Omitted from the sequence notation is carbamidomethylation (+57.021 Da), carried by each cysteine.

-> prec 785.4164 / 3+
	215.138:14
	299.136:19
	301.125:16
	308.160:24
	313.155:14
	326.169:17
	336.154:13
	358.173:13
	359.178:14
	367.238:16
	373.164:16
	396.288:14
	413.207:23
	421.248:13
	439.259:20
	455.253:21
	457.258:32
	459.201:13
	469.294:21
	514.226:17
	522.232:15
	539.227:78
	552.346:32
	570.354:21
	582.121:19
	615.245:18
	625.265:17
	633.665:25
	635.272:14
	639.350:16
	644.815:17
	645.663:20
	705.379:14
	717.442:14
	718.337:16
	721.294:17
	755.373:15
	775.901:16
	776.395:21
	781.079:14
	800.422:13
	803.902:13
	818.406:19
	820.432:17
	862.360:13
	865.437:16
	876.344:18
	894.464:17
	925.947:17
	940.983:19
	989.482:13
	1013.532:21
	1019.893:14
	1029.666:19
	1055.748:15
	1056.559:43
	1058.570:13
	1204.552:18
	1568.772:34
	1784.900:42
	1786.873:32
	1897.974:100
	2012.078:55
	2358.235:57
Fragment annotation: 1897.974 y17, 1056.559 y19(2+), 1784.900 y16, 457.258 b4, 552.346 b5-18, 570.354 b5, 439.259 b4-18, 940.983 y17-17(2+), 326.169 b3-18, 705.379 y7-17, 215.138 a2, 800.422 y14(2+)
ID: EITLLGQNVDSYLWYGGGLKK - about even
Measured neutral mass: 2353.227 Da

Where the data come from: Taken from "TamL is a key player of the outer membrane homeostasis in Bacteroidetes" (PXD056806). The sample was obtained from Flavobacterium johnsoniae. The sample: medium: CYE medium. Enzymatic digestion was performed using trypsin. Instrument used: timsTOF Pro.